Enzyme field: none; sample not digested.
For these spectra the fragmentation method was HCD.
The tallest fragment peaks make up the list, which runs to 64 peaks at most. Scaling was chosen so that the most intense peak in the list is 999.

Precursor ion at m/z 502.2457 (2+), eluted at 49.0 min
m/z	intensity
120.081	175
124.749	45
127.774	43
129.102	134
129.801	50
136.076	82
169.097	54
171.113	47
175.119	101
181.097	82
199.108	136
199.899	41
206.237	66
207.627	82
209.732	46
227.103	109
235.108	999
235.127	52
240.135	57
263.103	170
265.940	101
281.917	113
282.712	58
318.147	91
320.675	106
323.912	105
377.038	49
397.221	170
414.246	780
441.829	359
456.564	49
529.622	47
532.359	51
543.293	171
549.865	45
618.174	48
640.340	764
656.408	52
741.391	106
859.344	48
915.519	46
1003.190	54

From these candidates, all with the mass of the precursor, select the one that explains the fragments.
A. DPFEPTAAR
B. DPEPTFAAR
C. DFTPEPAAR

C fits best. How many b and y ions does each candidate match? 1 for A, 1 for B and 8 for C.

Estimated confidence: 99%
What each peak is: 120.081 = imm F, 169.097 = int PA, 171.113 = int TP-CO, 175.119 = y1, 181.097 = int TP-H2O, 199.108 = int TP, 207.627 = y4^2, 227.103 = int PE, 235.108 = a2, 240.135 = int PAA, 263.103 = b2, 320.675 = y6^2, 397.221 = y4-NH3, 414.246 = y4, 543.293 = y5, 640.340 = y6, 741.391 = y7